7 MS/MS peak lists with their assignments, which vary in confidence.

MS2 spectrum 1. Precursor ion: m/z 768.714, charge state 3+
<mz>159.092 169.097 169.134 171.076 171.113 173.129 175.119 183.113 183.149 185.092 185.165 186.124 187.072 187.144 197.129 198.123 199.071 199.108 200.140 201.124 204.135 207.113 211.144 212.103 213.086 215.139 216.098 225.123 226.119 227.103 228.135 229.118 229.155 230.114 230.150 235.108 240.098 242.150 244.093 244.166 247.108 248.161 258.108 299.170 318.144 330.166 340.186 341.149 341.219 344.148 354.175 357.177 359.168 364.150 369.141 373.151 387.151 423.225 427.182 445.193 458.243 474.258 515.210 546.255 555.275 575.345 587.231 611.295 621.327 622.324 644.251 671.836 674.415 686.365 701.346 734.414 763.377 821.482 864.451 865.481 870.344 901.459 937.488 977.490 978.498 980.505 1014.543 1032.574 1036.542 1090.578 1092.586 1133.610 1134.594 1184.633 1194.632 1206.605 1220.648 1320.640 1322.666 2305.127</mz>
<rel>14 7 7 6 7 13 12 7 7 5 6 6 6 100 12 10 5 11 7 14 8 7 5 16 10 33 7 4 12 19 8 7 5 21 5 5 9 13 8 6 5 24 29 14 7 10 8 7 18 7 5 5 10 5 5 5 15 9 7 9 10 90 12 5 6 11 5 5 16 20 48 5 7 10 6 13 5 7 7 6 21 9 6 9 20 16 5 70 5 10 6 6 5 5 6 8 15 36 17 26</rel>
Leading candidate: (cam)-AEEQEPELTSTPNFVVEVTK (confidence 70%) or anything else (confidence 30%)
Peaks accounted for: 1032.57 = y9, 644.25 = b5, 258.11 = b2, 248.16 = y2, 230.11 = a2, 870.34 = b7, 1220.65 = y11, 387.15 = b3, 515.21 = b4, 575.35 = y5, 458.24 = int. PNFV, 330.17 = int. EVT, 240.10 = b2-H2O, 340.19 = int. PEL, 821.48 = y7, 674.42 = y6, 1133.61 = y10, 369.14 = b3-H2O, 1014.54 = y9-H2O, 230.15 = y2-H2O

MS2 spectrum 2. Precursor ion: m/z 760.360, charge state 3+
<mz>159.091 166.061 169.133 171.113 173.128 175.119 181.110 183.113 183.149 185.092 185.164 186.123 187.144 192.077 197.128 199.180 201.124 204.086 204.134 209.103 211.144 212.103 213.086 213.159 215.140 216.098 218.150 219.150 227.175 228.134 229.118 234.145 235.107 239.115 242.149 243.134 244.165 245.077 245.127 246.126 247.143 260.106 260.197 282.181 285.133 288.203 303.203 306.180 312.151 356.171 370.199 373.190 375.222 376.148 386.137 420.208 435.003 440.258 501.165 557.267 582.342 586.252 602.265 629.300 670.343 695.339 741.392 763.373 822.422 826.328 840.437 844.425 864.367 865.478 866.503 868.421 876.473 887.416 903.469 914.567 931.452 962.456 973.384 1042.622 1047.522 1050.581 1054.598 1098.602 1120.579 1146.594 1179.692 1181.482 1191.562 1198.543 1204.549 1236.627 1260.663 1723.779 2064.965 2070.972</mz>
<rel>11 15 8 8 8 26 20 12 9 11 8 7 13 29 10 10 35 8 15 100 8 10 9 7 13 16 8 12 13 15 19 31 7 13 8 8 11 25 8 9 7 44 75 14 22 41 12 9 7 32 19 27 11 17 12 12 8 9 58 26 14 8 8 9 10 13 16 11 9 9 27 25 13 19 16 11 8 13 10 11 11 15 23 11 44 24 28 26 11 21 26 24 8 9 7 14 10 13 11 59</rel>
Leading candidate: AHFSISNSAEDPFIAIHADSK and a sodium ion in place of a proton (+21.982 Da), position not fixed by the fragments (confidence 40%) or anything else (confidence 60%)
Peaks accounted for: 209.10 = b2, 2070.97 = y19, 356.17 = b3, 234.15 = y2, 557.27 = y5, 1098.60 = y10, 1181.48 = b11, 181.11 = a2, 741.39 = y7, 962.46 = y18^2, 1723.78 = y16, 420.21 = y4

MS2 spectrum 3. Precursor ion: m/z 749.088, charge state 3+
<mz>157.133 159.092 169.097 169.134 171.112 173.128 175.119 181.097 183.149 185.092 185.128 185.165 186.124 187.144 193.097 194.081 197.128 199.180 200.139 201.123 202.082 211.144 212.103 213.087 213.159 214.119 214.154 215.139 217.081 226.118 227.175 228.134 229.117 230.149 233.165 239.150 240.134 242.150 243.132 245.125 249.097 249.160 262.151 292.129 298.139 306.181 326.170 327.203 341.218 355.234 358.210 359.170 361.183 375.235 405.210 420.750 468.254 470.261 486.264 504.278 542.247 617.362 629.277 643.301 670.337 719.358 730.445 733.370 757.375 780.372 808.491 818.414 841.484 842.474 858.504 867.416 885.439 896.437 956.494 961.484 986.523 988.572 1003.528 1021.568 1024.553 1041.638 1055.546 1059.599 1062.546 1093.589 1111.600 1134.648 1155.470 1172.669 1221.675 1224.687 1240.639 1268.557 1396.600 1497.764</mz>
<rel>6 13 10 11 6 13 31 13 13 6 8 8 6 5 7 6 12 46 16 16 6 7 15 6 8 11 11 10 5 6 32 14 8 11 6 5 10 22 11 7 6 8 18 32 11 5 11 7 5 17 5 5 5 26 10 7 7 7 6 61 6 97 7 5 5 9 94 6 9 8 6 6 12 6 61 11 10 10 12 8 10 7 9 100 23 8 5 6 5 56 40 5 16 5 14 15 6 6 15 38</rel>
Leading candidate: LLQKPLDSQ(deam)SIYQLIEISR (confidence 95%)
Share of listed intensity explained: 63%
Backbone bonds with an ion: 13 of 18
Protein: Secretogranin-2 (Scg2, Q03517)
Residues: 340-358
Protein's organism: Mus musculus
Peaks accounted for: 1021.57 = y8, 617.36 = y5, 730.45 = y6, 858.50 = y7, 504.28 = y4, 1093.59 = b10-H2O, 199.18 = a2, 1111.60 = b10, 292.13 = int. YQ, 227.18 = b2, 175.12 = y1, 375.24 = y3, 242.15 = int. LQ, 262.15 = y2, 355.23 = b3, 201.12 = int. SI, 1224.69 = b11, 1221.68 = y10, 183.15 = int. PL-CO, 173.13 = int. SI-CO, 841.48 = y7-NH3, 326.17 = int. PLD, 214.15 = int. LQ-CO, 243.13 = int. IE, 215.14 = int. IE-CO, 405.21 = int. IYQ, 229.12 = int. LD, 211.14 = int. PL, 629.28 = int. PLDSQ(deam)S, 245.13 = y2-NH3, 420.75 = y7-H2O^2, 808.49 = b7, 542.25 = int. PLDSQ(deam), 486.26 = y4-H2O, 233.17 = b4-H2O^2, 1134.65 = y9, 217.08 = int. SQ(deam), 358.21 = y3-NH3

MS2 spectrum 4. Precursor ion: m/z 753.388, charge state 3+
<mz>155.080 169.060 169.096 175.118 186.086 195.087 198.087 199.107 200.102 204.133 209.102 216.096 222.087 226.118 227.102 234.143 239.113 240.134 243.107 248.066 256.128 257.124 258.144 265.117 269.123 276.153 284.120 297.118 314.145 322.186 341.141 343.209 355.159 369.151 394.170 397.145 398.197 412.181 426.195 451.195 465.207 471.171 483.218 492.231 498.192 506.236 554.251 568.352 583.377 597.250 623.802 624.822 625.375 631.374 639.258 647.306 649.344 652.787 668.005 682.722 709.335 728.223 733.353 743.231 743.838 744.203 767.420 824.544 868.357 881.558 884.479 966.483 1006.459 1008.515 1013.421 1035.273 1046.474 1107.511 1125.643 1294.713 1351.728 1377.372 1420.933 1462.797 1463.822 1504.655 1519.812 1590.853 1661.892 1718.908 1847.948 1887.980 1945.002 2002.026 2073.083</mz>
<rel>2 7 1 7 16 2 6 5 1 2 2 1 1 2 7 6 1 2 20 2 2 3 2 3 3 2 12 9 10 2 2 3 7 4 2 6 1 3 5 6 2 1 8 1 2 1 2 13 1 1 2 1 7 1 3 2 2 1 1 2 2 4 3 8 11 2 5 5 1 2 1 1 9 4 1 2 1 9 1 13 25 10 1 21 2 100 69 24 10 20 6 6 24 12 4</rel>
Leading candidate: GQAGPEGAAPAPEED(cam)KKPKPAR (confidence 20%) or GQAGPEGAAPAPEE(cam)DKKPKPAR (confidence 20%) or GQAGPEGAAPAPEEDK(cam)KPKPAR (confidence 5%) or GQAGPEGAAPAPEEDKK(cam)PKPAR (confidence 5%) or anything else (confidence 50%)
Peaks accounted for (best match): 1519.81 = y13, 1351.73 = y11, 1945.00 = y18, 1590.85 = y14, 1718.91 = y16, 186.09 = b2, 568.35 = y5, 284.12 = int. GPE, 2002.03 = y19, 1661.89 = y15, 314.15 = b4, 297.12 = b4-NH3, 355.16 = int. AGPE, 227.10 = int. PE, 169.06 = b2-NH3, 175.12 = y1, 1847.95 = y17, 426.20 = int. PEGAA, 199.11 = int. PE-CO, 824.54 = y7, 2073.08 = y20, 343.21 = y3, 257.12 = b3, 240.13 = int. AAP, 394.17 = b5-NH3, 155.08 = int. GP, 226.12 = int. AGP, 239.11 = b3-H2O, 1125.64 = y9, 169.10 = int. AP, 200.10 = int. QA

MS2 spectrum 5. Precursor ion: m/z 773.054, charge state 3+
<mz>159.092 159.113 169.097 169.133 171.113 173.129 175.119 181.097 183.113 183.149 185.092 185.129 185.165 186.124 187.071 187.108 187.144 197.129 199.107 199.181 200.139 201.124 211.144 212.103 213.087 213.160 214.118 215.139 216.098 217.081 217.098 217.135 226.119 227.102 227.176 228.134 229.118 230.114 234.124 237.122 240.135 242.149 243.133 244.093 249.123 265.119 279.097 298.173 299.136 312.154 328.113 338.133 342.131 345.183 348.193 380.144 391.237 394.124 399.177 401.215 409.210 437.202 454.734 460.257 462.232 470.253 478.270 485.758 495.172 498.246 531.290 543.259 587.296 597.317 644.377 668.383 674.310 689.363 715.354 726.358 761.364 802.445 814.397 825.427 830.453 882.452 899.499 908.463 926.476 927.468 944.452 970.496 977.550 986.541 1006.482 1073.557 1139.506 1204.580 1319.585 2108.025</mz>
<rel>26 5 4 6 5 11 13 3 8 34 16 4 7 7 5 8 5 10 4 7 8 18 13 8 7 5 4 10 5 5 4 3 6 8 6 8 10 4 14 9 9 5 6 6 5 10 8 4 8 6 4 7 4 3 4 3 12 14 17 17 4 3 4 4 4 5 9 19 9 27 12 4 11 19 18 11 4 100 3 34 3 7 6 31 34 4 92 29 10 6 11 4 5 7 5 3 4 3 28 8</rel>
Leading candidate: (cam)-GFHVVEVTYDDVPIPNSPFK (confidence 60%) or GFH(cam)VVEVTYDDVPIPNSPFK (confidence 15%) or anything else (confidence 25%)
Peaks accounted for (best match): 689.36 = y6, 899.50 = y8, 183.15 = int. PI-CO, 726.36 = b6, 825.43 = b7, 908.46 = b8-H2O, 1319.59 = b11, 498.25 = b4, 597.32 = b5, 201.12 = int. VT, 399.18 = b3, 185.09 = int. SP, 234.12 = a2, 394.12 = int. YDD, 211.14 = int. PI, 391.24 = y3, 173.13 = int. VT-CO, 197.13 = int. VP, 229.12 = int. VE, 926.48 = b8, 265.12 = int. TY, 495.17 = int. TYDD, 478.27 = y4, 237.12 = int. TY-CO, 183.11 = int. VT-H2O, 279.10 = int. YD, 212.10 = int. PN, 299.14 = int. PNS, 802.45 = y7, 169.13 = int. VP-CO, 312.15 = int. DVP, 470.25 = a4, 454.73 = b8-H2O^2, 460.26 = y4-H2O, 543.26 = int. PNSPF, 1204.58 = b10, 345.18 = y6^2, 380.14 = int. TYD

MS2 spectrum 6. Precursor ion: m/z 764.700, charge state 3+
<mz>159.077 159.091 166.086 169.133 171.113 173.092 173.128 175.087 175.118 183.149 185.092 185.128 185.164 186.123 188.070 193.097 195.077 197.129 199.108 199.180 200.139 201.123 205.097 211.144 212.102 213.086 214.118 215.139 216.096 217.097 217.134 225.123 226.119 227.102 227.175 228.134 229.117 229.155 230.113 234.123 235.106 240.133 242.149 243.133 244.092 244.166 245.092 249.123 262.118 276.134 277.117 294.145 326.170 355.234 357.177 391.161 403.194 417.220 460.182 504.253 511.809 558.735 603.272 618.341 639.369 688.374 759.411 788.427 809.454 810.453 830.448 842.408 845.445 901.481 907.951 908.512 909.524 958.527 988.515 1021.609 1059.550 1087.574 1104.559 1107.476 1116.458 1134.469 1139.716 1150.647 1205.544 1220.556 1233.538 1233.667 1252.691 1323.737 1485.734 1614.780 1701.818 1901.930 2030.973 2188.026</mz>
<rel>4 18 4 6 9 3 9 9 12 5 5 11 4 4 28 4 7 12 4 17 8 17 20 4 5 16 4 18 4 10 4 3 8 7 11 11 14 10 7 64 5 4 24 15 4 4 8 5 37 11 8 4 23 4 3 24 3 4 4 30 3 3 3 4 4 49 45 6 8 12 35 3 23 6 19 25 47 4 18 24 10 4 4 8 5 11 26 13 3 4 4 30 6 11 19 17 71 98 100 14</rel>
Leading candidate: NFESLSEAFSVASAAAALSQNR with a sodium ion in place of a proton (+21.982 Da) (unlocalised) (confidence 90%)
Protein: Dolichyl-diphosphooligosaccharide--protein glycosyltransferase subunit 2 (Rpn2, Q9DBG6)
Residues: 245-266
Protein's organism: Mus musculus
Peaks accounted for: 2030.97 = y20, 1901.93 = y19, 1701.82 = y17, 234.12 = a2, 688.37 = y6, 759.41 = y7, 262.12 = b2, 830.45 = y8, 504.25 = y4, 391.16 = b3, 907.95 = y18^2, 988.52 = y10, 201.12 = int. SL, 1614.78 = y16, 175.12 = y1, 1134.47 = b10, 185.13 = int. AL, 1059.55 = y11, 217.10 = int. FS-H2O, 173.13 = int. SL-CO, 171.11 = int. VA, 245.09 = b2-NH3, 277.12 = int. FE, 230.11 = int. ASA, 901.48 = y9, 212.10 = int. ASA-H2O, 1116.46 = b10-H2O, 249.12 = int. FE-CO, 235.11 = int. FS, 417.22 = y3, 460.18 = b4-H2O, 216.10 = int. SQ, 1233.54 = b11, 159.08 = int. AS, 214.12 = int. AAA, 842.41 = y17-H2O^2, 1205.54 = a11

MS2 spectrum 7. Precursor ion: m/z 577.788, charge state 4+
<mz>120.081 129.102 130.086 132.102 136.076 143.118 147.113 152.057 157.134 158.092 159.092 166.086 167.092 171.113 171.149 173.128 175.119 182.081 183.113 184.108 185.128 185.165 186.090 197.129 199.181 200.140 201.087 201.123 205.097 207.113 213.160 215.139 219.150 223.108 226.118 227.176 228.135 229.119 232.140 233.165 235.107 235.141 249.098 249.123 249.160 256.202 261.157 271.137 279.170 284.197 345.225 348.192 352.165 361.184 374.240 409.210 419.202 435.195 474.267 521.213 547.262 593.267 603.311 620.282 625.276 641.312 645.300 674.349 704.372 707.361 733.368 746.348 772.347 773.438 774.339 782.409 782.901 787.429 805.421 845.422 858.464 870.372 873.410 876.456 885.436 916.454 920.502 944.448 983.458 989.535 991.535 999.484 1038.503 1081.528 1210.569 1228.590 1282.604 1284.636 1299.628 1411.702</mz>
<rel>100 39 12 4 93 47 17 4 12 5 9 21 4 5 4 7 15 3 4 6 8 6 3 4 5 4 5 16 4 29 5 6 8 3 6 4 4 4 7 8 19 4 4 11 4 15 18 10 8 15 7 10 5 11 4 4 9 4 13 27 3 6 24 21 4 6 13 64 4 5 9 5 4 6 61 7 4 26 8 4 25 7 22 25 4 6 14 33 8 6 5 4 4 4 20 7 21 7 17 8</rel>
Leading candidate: QHLC(cam)GPH(cam)LVEALYLVC(cam)GER (confidence 15%) or QH(cam)LC(cam)GPHLVEALYLVC(cam)GER (confidence 15%) or (cam)-QHLC(cam)GPHLVEALYLVC(cam)GER (confidence 5%) or anything else (confidence 65%)
Peaks accounted for (best match): 136.08 = Y immonium, 521.21 = y4, 876.46 = y15-H2O^2, 1282.60 = b11-NH3, 620.28 = y5, 1210.57 = b10-H2O, 1299.63 = b11, 175.12 = y1, 361.18 = y3, 348.19 = int. ALY, 733.37 = y6, 983.46 = b8-NH3, 870.37 = b7-NH3, 1228.59 = b10, 641.31 = b11-H2O^2, 158.09 = y1-NH3, 1081.53 = b9-H2O, 435.20 = b7-H2O^2, 249.10 = b2-NH3, 704.37 = int. PH(cam)LVEA

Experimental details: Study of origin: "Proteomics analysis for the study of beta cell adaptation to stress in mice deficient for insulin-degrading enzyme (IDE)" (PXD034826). The sample originates from Mus musculus. Proteins were subjected to digestion with trypsin. Instrument used: timsTOF. Peaks come from MaxQuant's processed lists, in which most multiply charged fragments are given as 1+.